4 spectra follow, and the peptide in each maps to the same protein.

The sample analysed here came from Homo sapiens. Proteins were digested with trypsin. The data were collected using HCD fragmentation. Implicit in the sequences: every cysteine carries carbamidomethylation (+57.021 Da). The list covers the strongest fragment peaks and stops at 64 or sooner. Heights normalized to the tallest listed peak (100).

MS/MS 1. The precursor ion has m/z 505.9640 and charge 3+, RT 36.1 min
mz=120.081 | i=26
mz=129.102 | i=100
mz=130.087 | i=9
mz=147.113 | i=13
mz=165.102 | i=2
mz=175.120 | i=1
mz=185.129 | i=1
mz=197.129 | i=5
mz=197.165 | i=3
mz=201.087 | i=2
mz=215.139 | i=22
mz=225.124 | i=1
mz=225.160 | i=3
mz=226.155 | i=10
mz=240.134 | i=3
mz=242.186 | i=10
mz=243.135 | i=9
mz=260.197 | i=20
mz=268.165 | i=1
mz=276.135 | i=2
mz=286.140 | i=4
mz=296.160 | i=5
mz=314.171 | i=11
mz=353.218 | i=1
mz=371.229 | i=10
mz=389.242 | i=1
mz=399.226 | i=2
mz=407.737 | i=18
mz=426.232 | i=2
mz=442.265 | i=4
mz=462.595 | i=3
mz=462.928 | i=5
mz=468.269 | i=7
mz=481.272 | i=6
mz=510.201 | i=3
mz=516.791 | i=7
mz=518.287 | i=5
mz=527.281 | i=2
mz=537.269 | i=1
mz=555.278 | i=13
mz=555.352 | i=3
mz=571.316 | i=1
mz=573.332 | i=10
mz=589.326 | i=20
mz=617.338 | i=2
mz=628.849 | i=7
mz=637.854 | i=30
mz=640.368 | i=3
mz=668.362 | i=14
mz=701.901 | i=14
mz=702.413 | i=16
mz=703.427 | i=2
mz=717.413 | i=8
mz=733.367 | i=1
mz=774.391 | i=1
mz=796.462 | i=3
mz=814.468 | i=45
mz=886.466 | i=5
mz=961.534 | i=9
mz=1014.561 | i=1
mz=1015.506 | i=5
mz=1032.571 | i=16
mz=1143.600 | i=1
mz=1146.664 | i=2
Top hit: LKEIAFPKAEELK
How sure: 0.99
Marked peaks:
120.081 → F immonium
129.102 → y1-H2O
130.087 → y1-NH3
147.113 → y1
185.129 → int IA
201.087 → int AE
215.139 → int EI-CO
225.124 → int EI-H2O
225.160 → b2-NH3
226.155 → int PK
242.186 → b2
243.135 → int EI
260.197 → y2
296.160 → int EIA-H2O
314.171 → int EIA
353.218 → b3-H2O
371.229 → b3
389.242 → y3
399.226 → y7-NH3++
407.737 → y7++
426.232 → int PKAE
442.265 → int KEIA
468.269 → y12+++
481.272 → y8++
516.791 → y9++
518.287 → y4
555.278 → int PKAEE
555.352 → b5
573.332 → y10++
589.326 → y5
628.849 → b11++
637.854 → y11++
668.362 → int PKAEEL
701.901 → y12++
702.413 → b6
717.413 → y6
796.462 → y7-H2O
814.468 → y7
961.534 → y8
1014.561 → y9-H2O
1032.571 → y9

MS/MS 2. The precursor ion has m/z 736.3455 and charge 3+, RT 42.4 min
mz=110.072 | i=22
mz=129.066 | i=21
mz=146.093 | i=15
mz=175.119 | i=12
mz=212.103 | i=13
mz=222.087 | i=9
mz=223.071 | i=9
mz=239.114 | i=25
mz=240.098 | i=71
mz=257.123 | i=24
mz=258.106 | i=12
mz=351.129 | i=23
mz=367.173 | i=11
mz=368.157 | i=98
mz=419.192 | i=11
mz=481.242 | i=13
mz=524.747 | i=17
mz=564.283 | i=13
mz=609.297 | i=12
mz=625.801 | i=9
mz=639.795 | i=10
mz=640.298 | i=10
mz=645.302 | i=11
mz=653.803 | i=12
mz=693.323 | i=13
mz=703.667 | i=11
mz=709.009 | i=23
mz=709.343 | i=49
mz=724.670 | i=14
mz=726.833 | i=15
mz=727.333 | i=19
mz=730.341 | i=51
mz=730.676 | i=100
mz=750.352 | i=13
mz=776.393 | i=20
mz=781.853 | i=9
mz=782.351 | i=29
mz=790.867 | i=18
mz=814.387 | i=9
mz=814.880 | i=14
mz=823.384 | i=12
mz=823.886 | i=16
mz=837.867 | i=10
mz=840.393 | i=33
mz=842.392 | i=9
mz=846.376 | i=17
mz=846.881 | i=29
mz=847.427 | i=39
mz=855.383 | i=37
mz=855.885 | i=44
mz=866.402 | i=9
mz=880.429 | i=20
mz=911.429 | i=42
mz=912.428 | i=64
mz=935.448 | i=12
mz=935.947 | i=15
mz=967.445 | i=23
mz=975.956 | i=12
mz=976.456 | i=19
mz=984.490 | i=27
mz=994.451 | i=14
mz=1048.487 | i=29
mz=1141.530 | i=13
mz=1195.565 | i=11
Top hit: QQQLEQEQFHAFEEM[Oxidation]IR
How sure: 0.99
Marked peaks:
110.072 → H immonium
175.119 → y1
239.114 → b2-H2O
240.098 → b2-NH3
257.123 → b2
258.106 → int EQ
367.173 → b3-H2O
368.157 → b3-NH3
481.242 → b4-NH3
524.747 → y8++
564.283 → y4
609.297 → b5-H2O
639.795 → b10-H2O++
640.298 → b10-H2O++ iso1
653.803 → y10-NH3++
693.323 → y5
726.833 → y11++
727.333 → y11++ iso1
730.341 → p-H2O+++
730.676 → p-NH3+++
776.393 → y6-CH4SO
781.853 → y12-H2O++
782.351 → y12-NH3++
790.867 → y12++
823.384 → y13-CH4SO++
823.886 → y13-CH4SO++ iso1
840.393 → y6
846.376 → y13-H2O++
846.881 → y13-H2O++ iso1
847.427 → y7-CH4SO
855.383 → y13++
855.885 → y13++ iso1
866.402 → b7-H2O
911.429 → y7
967.445 → y15-NH3++
975.956 → y15++
976.456 → y15++ iso1
984.490 → y8-CH4SO
994.451 → b8-H2O
1048.487 → y8
1141.530 → b9-H2O
1195.565 → y9

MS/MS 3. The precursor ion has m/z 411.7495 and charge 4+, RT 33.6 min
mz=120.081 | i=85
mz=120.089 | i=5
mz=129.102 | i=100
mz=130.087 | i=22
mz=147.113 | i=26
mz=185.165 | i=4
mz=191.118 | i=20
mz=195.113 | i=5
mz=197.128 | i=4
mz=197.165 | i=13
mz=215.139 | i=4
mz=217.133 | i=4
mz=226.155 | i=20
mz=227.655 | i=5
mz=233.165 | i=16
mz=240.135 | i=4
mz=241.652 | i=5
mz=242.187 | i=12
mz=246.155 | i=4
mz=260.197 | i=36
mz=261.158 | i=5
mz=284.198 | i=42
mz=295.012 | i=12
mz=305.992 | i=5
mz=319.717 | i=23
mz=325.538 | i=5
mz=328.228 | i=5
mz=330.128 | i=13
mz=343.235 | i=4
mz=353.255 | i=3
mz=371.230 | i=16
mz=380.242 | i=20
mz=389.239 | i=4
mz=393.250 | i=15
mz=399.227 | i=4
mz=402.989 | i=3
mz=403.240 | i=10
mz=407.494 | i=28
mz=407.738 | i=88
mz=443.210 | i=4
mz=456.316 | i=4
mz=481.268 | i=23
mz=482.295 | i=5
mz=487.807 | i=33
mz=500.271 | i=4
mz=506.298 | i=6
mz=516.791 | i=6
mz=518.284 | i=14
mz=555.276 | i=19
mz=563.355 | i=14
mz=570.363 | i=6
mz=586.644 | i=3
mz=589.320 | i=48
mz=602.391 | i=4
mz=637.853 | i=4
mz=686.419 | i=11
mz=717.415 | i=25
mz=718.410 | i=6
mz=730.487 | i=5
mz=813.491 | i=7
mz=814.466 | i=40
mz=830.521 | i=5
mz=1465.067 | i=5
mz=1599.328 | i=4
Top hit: KLKEIAFPKAEELK
How sure: 0.99
Marked peaks:
120.081 → F immonium
129.102 → y1-H2O
130.087 → y1-NH3
147.113 → y1
226.155 → int PK
241.652 → b4-NH3++
242.187 → b2
260.197 → y2
330.128 → int AEE
353.255 → b3-NH3
371.230 → y3-H2O
389.239 → y3
399.227 → y7-NH3++
407.494 → p-NH3++++
407.738 → y7++
481.268 → y8++
482.295 → b4-NH3
500.271 → y4-H2O
516.791 → y9++
518.284 → y4
555.276 → int PKAEE
589.320 → y5
637.853 → y11++
717.415 → y6
813.491 → b7-NH3
814.466 → y7
830.521 → b7

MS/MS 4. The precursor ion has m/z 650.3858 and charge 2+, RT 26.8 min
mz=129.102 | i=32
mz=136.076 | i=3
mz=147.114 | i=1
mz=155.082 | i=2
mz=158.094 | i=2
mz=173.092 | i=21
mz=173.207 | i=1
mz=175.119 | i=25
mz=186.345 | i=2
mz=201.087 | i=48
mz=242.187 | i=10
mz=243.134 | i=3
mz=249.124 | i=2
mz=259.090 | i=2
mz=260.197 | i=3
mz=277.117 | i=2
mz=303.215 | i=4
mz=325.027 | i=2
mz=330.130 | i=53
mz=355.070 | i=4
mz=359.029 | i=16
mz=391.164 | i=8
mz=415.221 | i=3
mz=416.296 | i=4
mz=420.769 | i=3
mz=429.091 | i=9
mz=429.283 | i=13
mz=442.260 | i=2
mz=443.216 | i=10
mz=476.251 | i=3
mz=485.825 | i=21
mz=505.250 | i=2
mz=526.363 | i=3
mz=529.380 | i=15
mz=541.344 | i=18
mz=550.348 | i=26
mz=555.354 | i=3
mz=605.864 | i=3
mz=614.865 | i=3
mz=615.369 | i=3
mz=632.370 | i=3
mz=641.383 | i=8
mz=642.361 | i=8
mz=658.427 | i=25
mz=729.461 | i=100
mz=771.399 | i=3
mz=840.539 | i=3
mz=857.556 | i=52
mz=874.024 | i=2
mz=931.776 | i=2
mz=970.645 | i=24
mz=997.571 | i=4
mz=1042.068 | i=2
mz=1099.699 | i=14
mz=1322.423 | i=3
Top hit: AEELKAELLKR
How sure: 0.99
Marked peaks:
158.094 → y1-NH3
173.092 → a2
175.119 → y1
201.087 → b2
242.187 → int LK
243.134 → int EL
259.090 → int EE
303.215 → y2
330.130 → b3
415.221 → a4
416.296 → y3
420.769 → y7-NH3++
429.283 → y7++
443.216 → b4
485.825 → y8++
529.380 → y4
541.344 → y9-H2O++
550.348 → y9++
605.864 → y10-H2O++
614.865 → y10++
615.369 → y10++ iso1
641.383 → p-H2O++
658.427 → y5
729.461 → y6
771.399 → b7
840.539 → y7-NH3
857.556 → y7
970.645 → y8
997.571 → b9
1099.699 → y9

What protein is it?
STAM-binding protein (STAMBP, O95630).

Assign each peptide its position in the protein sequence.
KLKEIAFPKAEELK (94-107), LKEIAFPKAEELK (95-107), AEELKAELLKR (103-113), QQQLEQEQFHAFEEMIR (154-170).

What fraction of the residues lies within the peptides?
Residue count: 37 covered of 424 total (9%).